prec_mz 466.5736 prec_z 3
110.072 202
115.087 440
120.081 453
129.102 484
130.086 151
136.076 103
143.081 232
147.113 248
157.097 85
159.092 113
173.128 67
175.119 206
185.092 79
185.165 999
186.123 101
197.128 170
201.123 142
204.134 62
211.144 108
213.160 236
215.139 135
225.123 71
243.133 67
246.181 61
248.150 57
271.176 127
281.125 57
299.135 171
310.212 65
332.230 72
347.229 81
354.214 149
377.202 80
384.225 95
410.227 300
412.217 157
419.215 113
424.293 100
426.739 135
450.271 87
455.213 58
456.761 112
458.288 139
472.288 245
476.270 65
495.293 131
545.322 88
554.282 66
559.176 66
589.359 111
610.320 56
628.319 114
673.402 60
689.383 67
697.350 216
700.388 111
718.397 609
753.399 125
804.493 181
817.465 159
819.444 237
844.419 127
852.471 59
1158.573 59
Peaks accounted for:
147.113 → y1 +K
332.230 → y3 +GK
495.293 → y4 +Y
248.150 → y4^2+
610.320 → y5 +D
697.350 → y6 +S
844.419 → y7 +F
1158.573 → y10 +SNL
628.319 → y11^2+ +P
419.215 → y11^3+
143.081 → b2 +AA
129.102 → y1-H2O
130.086 → y1-NH3
115.087 → a2
281.125 → int. PSN-H2O
299.135 → int. PSN
412.217 → int. PSNL
120.081 → imm F
136.076 → imm Y
Interpretation: AAPSNLFSDYGKK
Match probability: 0.98
Close rivals: n/a
Modifications: none
Explained intensity: 34%
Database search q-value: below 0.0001
From protein: Histidine kinase/HSP90-like ATPase domain-containing protein (NEMVEDRAFT_v1g181671, A7RT97)
Precursor neutral mass: 1396.699 Da
Residues whose order the peaks leave open: S4-L6, G11-K12

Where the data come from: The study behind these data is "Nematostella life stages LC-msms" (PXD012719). The biological material was derived from Nematostella vectensis. Peptides were generated by digestion with trypsin. For these measurements the instrument was Q Exactive and fragmentation was done by HCD.